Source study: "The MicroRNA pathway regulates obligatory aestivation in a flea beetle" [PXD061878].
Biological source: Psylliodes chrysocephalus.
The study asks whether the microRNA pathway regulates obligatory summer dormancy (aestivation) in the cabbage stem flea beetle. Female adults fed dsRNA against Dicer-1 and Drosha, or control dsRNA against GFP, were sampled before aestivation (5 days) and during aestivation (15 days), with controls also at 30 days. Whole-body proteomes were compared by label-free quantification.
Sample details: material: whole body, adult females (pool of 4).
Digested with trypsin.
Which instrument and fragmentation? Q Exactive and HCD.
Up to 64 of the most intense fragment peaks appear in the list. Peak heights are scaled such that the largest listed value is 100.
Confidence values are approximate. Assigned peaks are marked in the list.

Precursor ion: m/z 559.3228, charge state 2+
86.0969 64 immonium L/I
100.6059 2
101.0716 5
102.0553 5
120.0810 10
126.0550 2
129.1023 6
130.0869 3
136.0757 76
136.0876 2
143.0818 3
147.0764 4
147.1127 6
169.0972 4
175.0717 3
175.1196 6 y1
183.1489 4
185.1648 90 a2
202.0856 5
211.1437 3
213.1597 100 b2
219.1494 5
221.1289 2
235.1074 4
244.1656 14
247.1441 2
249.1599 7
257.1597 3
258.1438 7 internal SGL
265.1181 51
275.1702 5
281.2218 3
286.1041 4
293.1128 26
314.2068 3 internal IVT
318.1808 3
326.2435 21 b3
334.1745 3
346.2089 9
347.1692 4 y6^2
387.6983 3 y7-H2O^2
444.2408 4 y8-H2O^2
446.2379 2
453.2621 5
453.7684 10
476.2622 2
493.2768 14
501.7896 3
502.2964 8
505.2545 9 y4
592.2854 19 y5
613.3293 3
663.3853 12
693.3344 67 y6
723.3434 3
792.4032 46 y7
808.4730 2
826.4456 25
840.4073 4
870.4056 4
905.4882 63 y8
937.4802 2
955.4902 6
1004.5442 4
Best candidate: IVIVTSGLC[Carbamidomethyl]R, probability 99%
Mods: carbamidomethylation on C9; Precursor mass error: -1.3 ppm; Share of listed intensity explained: 57%; From protein: D-beta-hydroxybutyrate dehydrogenase, mitochondrial (PSYICH_LOCUS14225, A0A9P0GFN1); Order taken from the database: I1-V2, G7-C9